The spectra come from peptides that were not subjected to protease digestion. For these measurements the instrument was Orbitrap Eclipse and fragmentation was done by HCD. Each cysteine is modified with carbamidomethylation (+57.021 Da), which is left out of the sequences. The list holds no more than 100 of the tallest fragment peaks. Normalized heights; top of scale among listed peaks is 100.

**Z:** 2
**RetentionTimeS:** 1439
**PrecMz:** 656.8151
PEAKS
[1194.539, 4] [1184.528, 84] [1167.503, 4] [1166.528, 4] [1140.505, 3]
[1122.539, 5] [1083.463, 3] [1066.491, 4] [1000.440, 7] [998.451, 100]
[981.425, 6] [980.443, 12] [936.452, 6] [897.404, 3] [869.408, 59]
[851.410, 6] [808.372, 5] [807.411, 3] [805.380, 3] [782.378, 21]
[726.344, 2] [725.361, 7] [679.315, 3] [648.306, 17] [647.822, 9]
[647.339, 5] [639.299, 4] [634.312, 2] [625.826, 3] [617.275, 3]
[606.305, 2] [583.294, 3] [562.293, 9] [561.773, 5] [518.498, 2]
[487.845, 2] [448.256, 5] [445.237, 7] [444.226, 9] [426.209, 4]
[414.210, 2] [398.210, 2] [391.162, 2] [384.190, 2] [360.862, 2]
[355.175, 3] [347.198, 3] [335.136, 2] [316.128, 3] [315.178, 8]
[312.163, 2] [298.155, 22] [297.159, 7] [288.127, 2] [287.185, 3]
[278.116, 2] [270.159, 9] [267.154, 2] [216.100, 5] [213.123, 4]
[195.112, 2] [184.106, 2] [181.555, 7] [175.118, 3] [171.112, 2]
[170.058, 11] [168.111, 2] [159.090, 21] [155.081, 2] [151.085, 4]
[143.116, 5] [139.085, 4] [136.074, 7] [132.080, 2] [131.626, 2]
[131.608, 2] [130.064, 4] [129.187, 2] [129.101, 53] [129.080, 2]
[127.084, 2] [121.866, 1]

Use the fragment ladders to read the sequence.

In neutral form, the 2+ precursor at m/z 656.8151 has a mass of 1311.616 Da.

y series, reading in from the C-terminus, initial value water plus a proton (19.018):
y? 347.198: +328.180 = residues left unassigned
y? 448.256: +101.058 = T
y? 562.293: +114.037 = N
y? 725.361: +163.068 = Y
y? 782.378: +57.017 = G
y? 869.408: +87.030 = S
y? 998.451: +129.043 = E
y? 1184.528: +186.077 = W
Whole peptide (MH+) minus the last y ion: 128.09 = K

For the b series, read from the N-terminus and start from a proton (1.007):
b2 315.178: +314.171 = a gap that may be K + W (this step gives no order)
b3 444.226: +129.048 = E
b? 1122.539: +678.313 = residues left unassigned
How far from the last b ion to MH+ minus water? 172.07 = a gap that may be A + T (this step gives no order)

From b 1122.539, y 347.198 and the neutral mass: 156.11 = R

Together the steps give KWESGYNTR[172.07 Da], with each open stretch written as its mass.

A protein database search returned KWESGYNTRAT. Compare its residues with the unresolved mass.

172.07 Da is AT, whose residues add up to 172.085.
The whole peptide comes to 1311.621 Da, against 1311.616 measured.

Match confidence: confident, 99%
Assignments: immonium Y 136.074, immonium W 159.090, a2 287.185, b2-NH3 298.155, b2 315.178, int. WE 316.128, int. GYN 335.136, y3 347.198, b3-H2O 426.209, b3 444.226, y4 448.256, b9++ 561.773, y5 562.293, precursor-H2O++ 647.822, precursor-NH3++ 648.306, y6 725.361, y7 782.378, y8-H2O 851.410, y8 869.408, y9-H2O 980.443, y9-NH3 981.425, y9 998.451, b9 1122.539, y10-H2O 1166.528, y10-NH3 1167.503, y10 1184.528